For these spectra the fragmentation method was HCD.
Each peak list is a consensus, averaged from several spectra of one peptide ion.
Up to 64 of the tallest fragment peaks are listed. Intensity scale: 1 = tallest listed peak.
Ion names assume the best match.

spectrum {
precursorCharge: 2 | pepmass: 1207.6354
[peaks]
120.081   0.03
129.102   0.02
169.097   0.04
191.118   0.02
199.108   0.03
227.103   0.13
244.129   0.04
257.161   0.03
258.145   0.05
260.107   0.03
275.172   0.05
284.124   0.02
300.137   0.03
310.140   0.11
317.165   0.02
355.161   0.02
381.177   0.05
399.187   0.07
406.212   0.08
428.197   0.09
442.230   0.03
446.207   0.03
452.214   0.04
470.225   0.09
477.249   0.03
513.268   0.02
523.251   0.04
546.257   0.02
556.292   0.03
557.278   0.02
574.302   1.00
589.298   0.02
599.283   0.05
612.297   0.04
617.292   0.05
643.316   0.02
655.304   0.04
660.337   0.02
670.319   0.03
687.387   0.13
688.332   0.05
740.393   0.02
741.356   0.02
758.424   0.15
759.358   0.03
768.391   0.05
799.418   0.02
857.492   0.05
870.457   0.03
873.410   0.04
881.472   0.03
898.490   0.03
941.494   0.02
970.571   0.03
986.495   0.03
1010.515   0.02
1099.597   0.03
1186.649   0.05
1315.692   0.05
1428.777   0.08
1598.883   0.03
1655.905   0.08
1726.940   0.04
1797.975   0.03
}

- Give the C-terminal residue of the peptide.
  Lysine, i.e. K.

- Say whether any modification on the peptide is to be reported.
  No.

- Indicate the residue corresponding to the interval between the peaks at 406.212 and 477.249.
  Difference 71.037, in line with alanine (A) (residue mass 71.037).

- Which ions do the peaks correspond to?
  imm(F) at 120.08; y(1)-H2O at 129.10; internal-PA at 169.10; a(2) at 191.12; internal-PE-CO at 199.11; internal-PE at 227.10; internal-TAA at 244.13; y(2)-H2O at 257.16; y(2)-NH3 at 258.15; internal-MQ at 260.11; y(2) at 275.17; internal-PAM at 300.14; internal-PETA at 399.19; y(3) at 406.21; internal-PAMQ at 428.20; internal-PETAA at 470.23; y(4) at 477.25; b(5) at 546.26; y(5)-NH3 at 557.28; y(5) at 574.30; a(6) at 589.30; b(6)-H2O at 599.28; b(6) at 617.29; a(7) at 660.34; b(7)-H2O at 670.32; y(6) at 687.39; b(7) at 688.33; b(8)-H2O at 741.36; y(7) at 758.42; y(8) at 857.49; b(10) at 873.41; y(9) at 970.57; b(11) at 986.50; y(11) at 1186.65; y(13) at 1428.78; y(15) at 1598.88; y(16) at 1655.91; y(17) at 1726.94; y(18) at 1797.98

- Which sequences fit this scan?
  AFPETAAAGGIIESELVAIPAMQK
Estimated confidence: 0.99

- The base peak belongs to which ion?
  At m/z 574.302 the ion is y(5), which denotes the last 5 residues (PAMQK), charge 1+.

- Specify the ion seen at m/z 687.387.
  m/z 687.387, ion y(6), the last 6 residues (IPAMQK), charge 1+.